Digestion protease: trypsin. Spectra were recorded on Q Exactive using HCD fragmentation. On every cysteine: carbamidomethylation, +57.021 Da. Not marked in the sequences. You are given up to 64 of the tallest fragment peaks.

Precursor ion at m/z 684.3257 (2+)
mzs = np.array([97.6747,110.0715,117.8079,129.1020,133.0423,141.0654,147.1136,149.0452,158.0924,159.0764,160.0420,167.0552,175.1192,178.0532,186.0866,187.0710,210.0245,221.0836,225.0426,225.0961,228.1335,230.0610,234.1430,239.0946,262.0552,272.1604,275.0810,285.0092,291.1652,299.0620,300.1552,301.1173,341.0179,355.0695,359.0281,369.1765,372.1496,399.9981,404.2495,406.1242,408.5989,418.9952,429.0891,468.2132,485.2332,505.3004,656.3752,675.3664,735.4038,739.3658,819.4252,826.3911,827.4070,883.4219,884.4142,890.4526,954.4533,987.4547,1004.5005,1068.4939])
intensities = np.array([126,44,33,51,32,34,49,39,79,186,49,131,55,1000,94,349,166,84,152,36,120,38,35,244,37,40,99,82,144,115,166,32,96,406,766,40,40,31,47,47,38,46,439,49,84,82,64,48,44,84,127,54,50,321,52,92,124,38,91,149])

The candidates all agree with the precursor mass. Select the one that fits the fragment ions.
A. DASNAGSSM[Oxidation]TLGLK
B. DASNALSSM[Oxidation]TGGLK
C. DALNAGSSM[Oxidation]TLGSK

The peptide is DALNAGSSM[Oxidation]TLGSK (C).

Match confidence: secure
Matched peaks: 129.1020: y(1)-H2O; 147.1136: y(1); 159.0764: a(2); 187.0710: b(2); 234.1430: y(2); 272.1604: a(3); 291.1652: y(3); 300.1552: b(3); 404.2495: y(4); 468.2132: b(5)-NH3; 485.2332: b(5); 505.3004: y(5); 675.3664: y(7)-CH4SO; 739.3658: y(7); 826.3911: y(8); 883.4219: y(9); 890.4526: y(10)-CH4SO; 954.4533: y(10); 1004.5005: y(11)-CH4SO; 1068.4939: y(11)